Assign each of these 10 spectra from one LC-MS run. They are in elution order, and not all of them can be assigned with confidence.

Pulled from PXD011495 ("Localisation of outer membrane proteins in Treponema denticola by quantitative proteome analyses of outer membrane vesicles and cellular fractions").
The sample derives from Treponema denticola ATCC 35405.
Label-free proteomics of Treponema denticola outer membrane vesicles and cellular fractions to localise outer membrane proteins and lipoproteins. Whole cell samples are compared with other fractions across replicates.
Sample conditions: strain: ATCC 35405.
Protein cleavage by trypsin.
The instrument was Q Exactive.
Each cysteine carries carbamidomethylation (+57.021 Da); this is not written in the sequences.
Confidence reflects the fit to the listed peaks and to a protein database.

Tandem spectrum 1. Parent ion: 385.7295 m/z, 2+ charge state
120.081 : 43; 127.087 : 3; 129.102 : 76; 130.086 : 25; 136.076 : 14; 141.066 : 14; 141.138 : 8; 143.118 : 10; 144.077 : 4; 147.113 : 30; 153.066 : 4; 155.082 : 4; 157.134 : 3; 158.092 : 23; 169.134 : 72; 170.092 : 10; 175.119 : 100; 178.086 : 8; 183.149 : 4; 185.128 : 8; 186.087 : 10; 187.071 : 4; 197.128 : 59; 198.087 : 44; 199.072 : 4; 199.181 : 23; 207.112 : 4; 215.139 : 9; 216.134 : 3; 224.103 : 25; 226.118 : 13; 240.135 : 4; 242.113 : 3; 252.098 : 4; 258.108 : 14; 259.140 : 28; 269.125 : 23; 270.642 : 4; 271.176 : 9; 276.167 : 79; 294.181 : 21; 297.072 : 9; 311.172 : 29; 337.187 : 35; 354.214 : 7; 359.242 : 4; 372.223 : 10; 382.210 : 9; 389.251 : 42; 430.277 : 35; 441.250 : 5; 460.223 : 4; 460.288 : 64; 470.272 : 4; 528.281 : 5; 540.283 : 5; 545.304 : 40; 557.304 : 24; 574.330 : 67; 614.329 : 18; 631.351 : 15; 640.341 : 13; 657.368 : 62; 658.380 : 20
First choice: [+26.0157]-LGNALTR
Match probability: 85%
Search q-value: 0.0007
Fragment assignments: y1 (175.12); y2 (276.17); y3 (389.25); y4 (460.29); y5 (574.33); y6 (631.35); b2 (197.13); b3 (311.17); b4 (382.21); y1-NH3 (158.09); y2-NH3 (259.14); y3-NH3 (372.22); y5-NH3 (557.30); y6-NH3 (614.33); a2 (169.13); a4 (354.21); internal AL-CO (157.13); internal AL (185.13); internal NA (186.09); internal LT (215.14)

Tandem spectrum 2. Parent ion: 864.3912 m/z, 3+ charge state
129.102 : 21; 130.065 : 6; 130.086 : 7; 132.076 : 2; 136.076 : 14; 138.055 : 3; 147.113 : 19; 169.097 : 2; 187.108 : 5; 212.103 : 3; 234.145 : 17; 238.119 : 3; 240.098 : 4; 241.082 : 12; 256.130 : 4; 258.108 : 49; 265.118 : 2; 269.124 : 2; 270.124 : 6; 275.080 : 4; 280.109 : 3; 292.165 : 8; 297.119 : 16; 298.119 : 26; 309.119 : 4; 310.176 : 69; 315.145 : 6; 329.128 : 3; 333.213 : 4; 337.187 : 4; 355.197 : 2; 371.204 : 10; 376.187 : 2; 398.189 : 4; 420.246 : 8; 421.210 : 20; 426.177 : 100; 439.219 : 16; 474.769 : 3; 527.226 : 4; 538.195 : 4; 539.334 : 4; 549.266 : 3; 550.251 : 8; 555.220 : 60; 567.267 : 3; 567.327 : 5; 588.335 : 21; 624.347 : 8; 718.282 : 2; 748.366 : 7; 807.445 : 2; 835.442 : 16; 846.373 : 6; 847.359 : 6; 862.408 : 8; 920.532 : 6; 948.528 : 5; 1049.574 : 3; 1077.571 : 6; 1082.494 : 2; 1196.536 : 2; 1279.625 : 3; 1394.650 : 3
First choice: DVRPVGPNLESDDN[+0.9840]GYNCPASVSK
Match probability: 80%
Other candidates: DVRPVGPNLESDDNGYNCPASVSK with an M+1 precursor, probability 10%
Deamidation and a 13C precursor both add about 1 Da.
Fragment assignments (top candidate): y1 (147.11); y2 (234.15); y3 (333.21); y4 (420.25); y6 (588.34); y7 (748.37); y8 (862.41); y10 (1082.49); b3 (371.20); b5 (567.33); b6 (624.35); b8 (835.44); b9 (948.53); b9++ (474.77); b10 (1077.57); b12 (1279.63); b13 (1394.65); y1-H2O (129.10); y1-NH3 (130.09); a2 (187.11); a8 (807.45); a9 (920.53); a10 (1049.57); internal PAS-H2O (238.12); internal PAS (256.13); internal GPN (269.12); internal CPA (329.13); internal PASV (355.20); Imm-Y (136.08)

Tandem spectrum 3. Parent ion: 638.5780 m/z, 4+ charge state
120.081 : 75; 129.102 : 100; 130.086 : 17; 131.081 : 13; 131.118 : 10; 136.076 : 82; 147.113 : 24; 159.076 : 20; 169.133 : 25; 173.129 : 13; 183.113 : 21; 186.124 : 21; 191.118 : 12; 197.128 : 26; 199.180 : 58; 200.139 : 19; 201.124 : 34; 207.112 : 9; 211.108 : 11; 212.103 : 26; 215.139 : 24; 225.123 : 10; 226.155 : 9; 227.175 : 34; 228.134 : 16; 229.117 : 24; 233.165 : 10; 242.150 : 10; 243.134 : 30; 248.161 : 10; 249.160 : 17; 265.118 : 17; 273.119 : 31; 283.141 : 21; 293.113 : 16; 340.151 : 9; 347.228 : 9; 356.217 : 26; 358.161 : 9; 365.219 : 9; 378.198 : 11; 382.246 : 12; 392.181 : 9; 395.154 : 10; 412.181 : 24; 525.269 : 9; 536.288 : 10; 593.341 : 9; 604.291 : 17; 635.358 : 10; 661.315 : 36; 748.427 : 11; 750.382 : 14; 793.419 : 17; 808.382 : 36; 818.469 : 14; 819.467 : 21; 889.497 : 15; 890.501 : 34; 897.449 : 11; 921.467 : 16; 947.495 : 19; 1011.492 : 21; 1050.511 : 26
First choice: GKPVPNAEIEVEYINFDVNM[+15.9949]KK with an M+1 precursor
Match probability: 90%
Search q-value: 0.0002
Fragment assignments: y1 (147.11); y4 (536.29); y5 (635.36); y6 (750.38); y7 (897.45); y8 (1011.49); b2 (186.12); b4 (382.25); b6 (593.34); b8 (793.42); y1-H2O (129.10); y1-NH3 (130.09); y8-CH4SO (947.50); b4-NH3 (365.22); b4-NH3++ (183.11); internal PNA (283.14); internal EVE-H2O (340.15); internal EVE (358.16); internal VEY (392.18); internal PNAE (412.18); internal PNAEI (525.27); Imm-F (120.08); Imm-Y (136.08)

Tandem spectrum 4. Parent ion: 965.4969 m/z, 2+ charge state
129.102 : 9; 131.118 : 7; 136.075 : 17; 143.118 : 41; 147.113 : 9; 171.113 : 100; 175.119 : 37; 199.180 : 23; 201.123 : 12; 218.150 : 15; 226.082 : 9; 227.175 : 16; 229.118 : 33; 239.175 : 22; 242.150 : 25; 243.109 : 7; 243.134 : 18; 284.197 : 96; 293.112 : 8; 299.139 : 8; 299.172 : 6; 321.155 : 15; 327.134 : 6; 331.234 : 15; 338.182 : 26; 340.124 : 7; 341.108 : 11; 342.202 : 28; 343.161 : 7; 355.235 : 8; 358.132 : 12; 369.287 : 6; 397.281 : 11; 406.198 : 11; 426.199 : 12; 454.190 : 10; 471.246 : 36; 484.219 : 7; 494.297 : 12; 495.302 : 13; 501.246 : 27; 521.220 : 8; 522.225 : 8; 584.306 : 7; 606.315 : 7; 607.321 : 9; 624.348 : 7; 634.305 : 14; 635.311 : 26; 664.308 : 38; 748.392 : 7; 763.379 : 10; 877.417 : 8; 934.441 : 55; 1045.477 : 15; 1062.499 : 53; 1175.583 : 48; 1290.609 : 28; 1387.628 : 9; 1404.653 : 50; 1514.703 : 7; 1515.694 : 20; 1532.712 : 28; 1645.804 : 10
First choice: AVLLQNDIQGNVYYYR with an M+1 precursor
Match probability: 99%
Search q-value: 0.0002
Fragment assignments: y1 (175.12); y2 (338.18); y3 (501.25); y4 (664.31); y5 (763.38); y6 (877.42); y7 (934.44); y8 (1062.50); y9 (1175.58); y10 (1290.61); y11 (1404.65); y12 (1532.71); y13 (1645.80); b2 (171.11); b3 (284.20); b4 (397.28); y2-NH3 (321.16); y3-NH3 (484.22); y8-NH3 (1045.48); y11-NH3 (1387.63); y12-H2O (1514.70); y12-NH3 (1515.69); a2 (143.12); a4 (369.29); internal LL-CO (199.18); internal DI-CO (201.12); internal LL (227.18); internal DI (229.12); internal LQ (242.15); internal QN (243.11); internal YY-CO (299.14); internal IQG (299.17); internal YY (327.13); internal NDI (343.16); internal LLQ (355.24); internal VYY (426.20); Imm-Y (136.08)

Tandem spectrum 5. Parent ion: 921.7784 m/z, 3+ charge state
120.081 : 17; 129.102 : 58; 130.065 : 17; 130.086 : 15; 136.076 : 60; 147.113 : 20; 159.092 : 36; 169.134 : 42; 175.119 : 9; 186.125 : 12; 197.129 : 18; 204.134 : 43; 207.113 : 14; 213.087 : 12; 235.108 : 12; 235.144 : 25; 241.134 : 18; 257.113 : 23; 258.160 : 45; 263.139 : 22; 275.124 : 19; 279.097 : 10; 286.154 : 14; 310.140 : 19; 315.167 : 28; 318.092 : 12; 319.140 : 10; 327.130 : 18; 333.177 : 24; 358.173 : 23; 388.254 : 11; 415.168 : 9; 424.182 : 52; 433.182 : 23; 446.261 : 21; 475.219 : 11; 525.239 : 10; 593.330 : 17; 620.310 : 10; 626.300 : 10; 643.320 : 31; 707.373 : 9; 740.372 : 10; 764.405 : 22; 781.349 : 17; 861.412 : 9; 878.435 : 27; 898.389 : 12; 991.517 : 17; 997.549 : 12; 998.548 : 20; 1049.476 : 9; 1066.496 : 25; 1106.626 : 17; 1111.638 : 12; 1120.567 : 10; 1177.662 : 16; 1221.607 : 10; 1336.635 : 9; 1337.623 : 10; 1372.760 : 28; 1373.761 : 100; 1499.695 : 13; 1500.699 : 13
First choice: WVKNDPPDNPVYDTELNGNFLEGK with an M+2 precursor
Match probability: 99%
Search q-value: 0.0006
Fragment assignments: y1 (147.11); y2 (204.13); y3 (333.18); y4 (446.26); y5 (593.33); y6 (707.37); y8 (878.44); y9 (991.52); y10 (1120.57); y11 (1221.61); y12 (1336.64); y13 (1499.70); b2 (286.15); b5 (643.32); b6 (740.37); b9 (1066.50); y1-H2O (129.10); y1-NH3 (130.09); y2-H2O (186.13); y3-H2O (315.17); y8-NH3 (861.41); b9-NH3 (1049.48); b9-NH3++ (525.24); a2 (258.16); internal PV-CO (169.13); internal PV (197.13); internal DP (213.09); internal VY-CO (235.14); internal VY (263.14); internal YD (279.10); internal DPP (310.14); internal GNF (319.14); internal NDP (327.13); internal KND (358.17); internal NDPP (424.18); internal NGNF (433.18); internal PVYD (475.22); Imm-F (120.08); Imm-Y (136.08); Imm-W (159.09); y13 13C (1500.70)

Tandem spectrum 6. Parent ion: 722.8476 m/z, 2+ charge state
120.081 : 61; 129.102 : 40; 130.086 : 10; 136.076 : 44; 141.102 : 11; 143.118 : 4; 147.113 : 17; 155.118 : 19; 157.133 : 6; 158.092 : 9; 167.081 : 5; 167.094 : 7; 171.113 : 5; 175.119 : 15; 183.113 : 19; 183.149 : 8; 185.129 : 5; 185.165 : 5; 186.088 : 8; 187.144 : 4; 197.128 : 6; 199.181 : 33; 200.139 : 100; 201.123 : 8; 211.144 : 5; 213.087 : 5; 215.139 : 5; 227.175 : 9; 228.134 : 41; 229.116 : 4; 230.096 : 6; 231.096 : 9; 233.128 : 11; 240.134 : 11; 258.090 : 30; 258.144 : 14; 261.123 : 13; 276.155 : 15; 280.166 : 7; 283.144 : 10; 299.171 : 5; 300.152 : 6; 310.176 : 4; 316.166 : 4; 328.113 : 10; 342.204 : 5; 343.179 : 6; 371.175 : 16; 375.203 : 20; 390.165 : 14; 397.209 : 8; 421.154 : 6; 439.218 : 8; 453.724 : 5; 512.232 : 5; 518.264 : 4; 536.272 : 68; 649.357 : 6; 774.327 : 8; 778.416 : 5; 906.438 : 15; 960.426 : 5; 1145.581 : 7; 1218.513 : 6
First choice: NIFYPCIPYEK with an M+1 precursor
Match probability: 90%
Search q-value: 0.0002
Fragment assignments: y1 (147.11); y2 (276.16); y3 (439.22); y4 (536.27); y5 (649.36); y7 (906.44); y7++ (453.72); b2 (228.13); b3 (375.20); y1-H2O (129.10); y1-NH3 (130.09); y2-H2O (258.14); y4-H2O (518.26); a2 (200.14); internal IP-CO (183.15); internal IP (211.14); internal PC-CO (230.10); internal YP-CO (233.13); internal PC (258.09); internal YP (261.12); internal PCI (371.18); internal PYE (390.17); internal YPC (421.15); Imm-F (120.08); Imm-Y (136.08)

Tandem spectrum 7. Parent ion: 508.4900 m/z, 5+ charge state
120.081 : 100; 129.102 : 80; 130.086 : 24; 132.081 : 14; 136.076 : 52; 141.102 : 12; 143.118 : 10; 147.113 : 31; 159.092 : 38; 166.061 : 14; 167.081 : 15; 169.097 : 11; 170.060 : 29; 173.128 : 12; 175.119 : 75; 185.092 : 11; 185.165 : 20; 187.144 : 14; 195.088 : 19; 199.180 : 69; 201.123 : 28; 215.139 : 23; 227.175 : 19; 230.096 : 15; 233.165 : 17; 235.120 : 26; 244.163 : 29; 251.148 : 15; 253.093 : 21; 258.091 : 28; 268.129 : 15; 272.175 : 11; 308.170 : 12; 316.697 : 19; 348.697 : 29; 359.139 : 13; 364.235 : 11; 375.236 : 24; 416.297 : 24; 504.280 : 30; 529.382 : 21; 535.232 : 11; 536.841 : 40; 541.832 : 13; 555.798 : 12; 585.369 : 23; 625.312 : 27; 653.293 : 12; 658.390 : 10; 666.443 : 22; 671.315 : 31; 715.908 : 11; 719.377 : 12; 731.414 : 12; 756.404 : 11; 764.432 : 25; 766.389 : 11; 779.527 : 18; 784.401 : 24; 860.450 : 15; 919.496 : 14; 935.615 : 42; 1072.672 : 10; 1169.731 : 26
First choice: LLLGHDTFIPCTPHGVIHLLKR with an M+1 precursor
Match probability: 99%
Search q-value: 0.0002
Fragment assignments: y1 (175.12); y3 (416.30); y4 (529.38); y5 (666.44); y6 (779.53); y8 (935.62); y9 (1072.67); y9++ (536.84); y10 (1169.73); y10++ (585.37); y12++ (715.91); y13++ (764.43); b2 (227.18); a2 (199.18); internal LGH (308.17); internal PCT (359.14); internal IHL (364.24); Imm-F (120.08)

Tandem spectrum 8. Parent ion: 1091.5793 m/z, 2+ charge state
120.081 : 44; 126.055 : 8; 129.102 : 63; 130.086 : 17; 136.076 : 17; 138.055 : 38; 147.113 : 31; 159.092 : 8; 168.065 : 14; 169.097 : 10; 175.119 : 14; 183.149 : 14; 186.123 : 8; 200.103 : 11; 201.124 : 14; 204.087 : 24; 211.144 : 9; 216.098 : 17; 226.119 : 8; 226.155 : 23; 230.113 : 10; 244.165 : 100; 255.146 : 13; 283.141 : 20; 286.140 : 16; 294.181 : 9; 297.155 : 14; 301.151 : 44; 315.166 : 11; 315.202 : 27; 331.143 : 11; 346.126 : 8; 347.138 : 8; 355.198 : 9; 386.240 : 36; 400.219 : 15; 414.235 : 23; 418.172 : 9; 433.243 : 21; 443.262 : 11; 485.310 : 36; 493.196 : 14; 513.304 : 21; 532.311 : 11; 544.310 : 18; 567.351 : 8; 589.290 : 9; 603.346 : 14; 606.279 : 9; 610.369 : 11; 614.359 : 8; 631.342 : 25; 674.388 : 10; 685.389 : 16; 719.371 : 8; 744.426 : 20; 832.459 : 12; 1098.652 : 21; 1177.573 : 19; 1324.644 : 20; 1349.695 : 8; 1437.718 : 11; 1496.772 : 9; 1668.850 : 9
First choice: KGDIVTAFTEDFILSTQAPK with an M+1 precursor
Match probability: 99%
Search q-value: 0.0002
Fragment assignments: y1 (147.11); y2 (244.17); y3 (315.20); y4 (443.26); y5 (544.31); y6 (631.34); y7 (744.43); y12 (1349.70); y13 (1496.77); y15 (1668.85); b2 (186.12); b3 (301.15); b4 (414.24); b5 (513.30); b7 (685.39); b8 (832.46); b11 (1177.57); b11++ (589.29); b12 (1324.64); b13 (1437.72); b13++ (719.37); y1-H2O (129.10); y1-NH3 (130.09); y2-H2O (226.16); b2-NH3 (169.10); b3-H2O (283.14); a4 (386.24); a5 (485.31); internal QA (200.10); internal VT (201.12); internal TQ (230.11); internal GDI (286.14); internal QAP (297.16); internal TED (346.13); internal FTED (493.20); Imm-F (120.08)

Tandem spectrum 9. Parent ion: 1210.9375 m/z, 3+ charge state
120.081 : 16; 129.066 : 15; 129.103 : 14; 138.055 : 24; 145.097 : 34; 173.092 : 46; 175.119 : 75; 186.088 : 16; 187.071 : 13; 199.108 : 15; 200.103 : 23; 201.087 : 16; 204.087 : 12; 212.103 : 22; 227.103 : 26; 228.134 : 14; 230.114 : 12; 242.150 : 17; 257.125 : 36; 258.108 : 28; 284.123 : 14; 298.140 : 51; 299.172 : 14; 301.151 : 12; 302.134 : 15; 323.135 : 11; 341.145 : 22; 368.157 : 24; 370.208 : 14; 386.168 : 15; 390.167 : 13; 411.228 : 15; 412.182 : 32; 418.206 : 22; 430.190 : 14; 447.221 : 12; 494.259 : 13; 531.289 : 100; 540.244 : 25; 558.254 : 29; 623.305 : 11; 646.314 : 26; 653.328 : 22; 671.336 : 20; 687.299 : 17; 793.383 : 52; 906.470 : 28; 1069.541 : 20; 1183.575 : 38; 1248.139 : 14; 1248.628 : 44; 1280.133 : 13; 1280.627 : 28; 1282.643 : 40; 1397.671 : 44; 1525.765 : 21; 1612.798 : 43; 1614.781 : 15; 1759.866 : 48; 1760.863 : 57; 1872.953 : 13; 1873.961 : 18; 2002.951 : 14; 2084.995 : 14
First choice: TAEGAQLLNATPEALM[+15.9949]EIFSKDVNYIFDIQDR with an M+2 precursor
Match probability: 98%
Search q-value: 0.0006
Fragment assignments: y1 (175.12); y3 (418.21); y4 (531.29); y5 (646.31); y6 (793.38); y7 (906.47); y8 (1069.54); y9 (1183.58); y10 (1282.64); y11 (1397.67); y12 (1525.77); y13 (1612.80); y14 (1759.87); y15 (1872.95); y21++ (1280.13); b2 (173.09); b3 (302.13); b5 (430.19); b6 (558.25); b7 (671.34); b24++ (1280.63); b3-H2O (284.12); b4-H2O (341.15); b5-H2O (412.18); b6-H2O (540.24); b7-H2O (653.33); a2 (145.10); internal GA (129.07); internal NA (186.09); internal EG (187.07); internal TP (199.11); internal AQ (200.10); internal AE (201.09); internal PE (227.10); internal LN (228.13); internal QL (242.15); internal GAQ (257.13); internal AEG (258.11); internal PEA (298.14); internal LNA (299.17); internal GAQL (370.21); internal EGAQ (386.17); internal LM[+15.9949]E (390.17); internal PEALM[+15.9949]E (687.30); Imm-F (120.08); y14 13C (1760.86); y15 13C (1873.96)

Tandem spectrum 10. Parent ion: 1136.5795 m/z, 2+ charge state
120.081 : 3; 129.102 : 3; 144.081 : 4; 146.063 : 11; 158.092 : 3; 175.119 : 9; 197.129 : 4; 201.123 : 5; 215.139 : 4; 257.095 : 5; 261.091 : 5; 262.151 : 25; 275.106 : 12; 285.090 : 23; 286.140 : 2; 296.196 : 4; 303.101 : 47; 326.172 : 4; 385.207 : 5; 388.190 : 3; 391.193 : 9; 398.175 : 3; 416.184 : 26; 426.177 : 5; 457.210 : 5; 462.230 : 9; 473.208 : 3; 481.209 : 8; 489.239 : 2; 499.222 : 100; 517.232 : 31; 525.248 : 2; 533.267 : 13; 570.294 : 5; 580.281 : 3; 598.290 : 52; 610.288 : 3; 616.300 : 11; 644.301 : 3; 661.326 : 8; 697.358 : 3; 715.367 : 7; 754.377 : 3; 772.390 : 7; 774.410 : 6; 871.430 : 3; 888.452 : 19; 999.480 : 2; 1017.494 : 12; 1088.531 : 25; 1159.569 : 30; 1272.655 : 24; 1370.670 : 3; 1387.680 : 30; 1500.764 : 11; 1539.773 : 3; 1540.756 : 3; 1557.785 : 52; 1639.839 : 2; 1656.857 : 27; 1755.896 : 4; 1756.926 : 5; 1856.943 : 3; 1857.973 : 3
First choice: [+26.0157]-M[+15.9949]ELTVVGIDIAAENLQAAESR
Match probability: 85%
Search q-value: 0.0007
Fragment assignments: y1 (175.12); y2 (262.15); y3 (391.19); y4 (462.23); y5 (533.27); y6 (661.33); y7 (774.41); y8 (888.45); y9 (1017.49); y10 (1088.53); y11 (1159.57); y12 (1272.66); y13 (1387.68); y14 (1500.76); y15 (1557.79); y16 (1656.86); b2 (303.10); b3 (416.18); b4 (517.23); b5 (616.30); b6 (715.37); b7 (772.39); y1-NH3 (158.09); y6-NH3 (644.30); y8-NH3 (871.43); y9-H2O (999.48); y15-H2O (1539.77); y15-NH3 (1540.76); y16-NH3 (1639.84); b2-H2O (285.09); b3-H2O (398.18); b4-H2O (499.22); b5-H2O (598.29); b6-H2O (697.36); b7-H2O (754.38); a1 (146.06); a2 (275.11); a3 (388.19); a4 (489.24); internal LT-H2O (197.13); internal TV (201.12); internal LT (215.14); internal GID (286.14); internal VGID (385.21)